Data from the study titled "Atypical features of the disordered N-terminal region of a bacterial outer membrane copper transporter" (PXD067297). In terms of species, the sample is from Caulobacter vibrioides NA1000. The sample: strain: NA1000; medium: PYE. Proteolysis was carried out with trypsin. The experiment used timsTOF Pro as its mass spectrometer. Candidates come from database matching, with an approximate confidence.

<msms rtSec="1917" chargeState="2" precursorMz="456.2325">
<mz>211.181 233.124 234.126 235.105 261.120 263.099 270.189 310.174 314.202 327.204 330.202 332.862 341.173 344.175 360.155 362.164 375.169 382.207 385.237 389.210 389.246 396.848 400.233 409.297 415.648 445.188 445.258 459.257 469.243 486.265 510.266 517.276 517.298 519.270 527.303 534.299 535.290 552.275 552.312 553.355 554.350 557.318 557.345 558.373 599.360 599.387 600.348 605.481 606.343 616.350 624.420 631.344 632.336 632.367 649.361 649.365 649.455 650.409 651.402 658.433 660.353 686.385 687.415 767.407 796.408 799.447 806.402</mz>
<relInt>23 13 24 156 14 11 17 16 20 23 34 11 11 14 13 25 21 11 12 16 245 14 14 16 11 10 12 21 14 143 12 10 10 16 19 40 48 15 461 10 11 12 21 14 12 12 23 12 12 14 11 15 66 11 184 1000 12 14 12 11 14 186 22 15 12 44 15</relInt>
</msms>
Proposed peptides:
#1 DFPYTIR: 65%
#2 none of these: 35%
Observed mass: 910.450 Da
Peak annotations: 235.105 (a2+); 261.120 (int(PY)); 263.099 (b2+); 270.189 (y2-H2O+); 360.155 (b3+); 389.246 (y3+); 534.299 (y4-H2O+); 535.290 (y4-NH3+); 552.312 (y4+); 631.344 (y5-H2O+); 632.336 (y5-NH3+); 649.365 (y5+)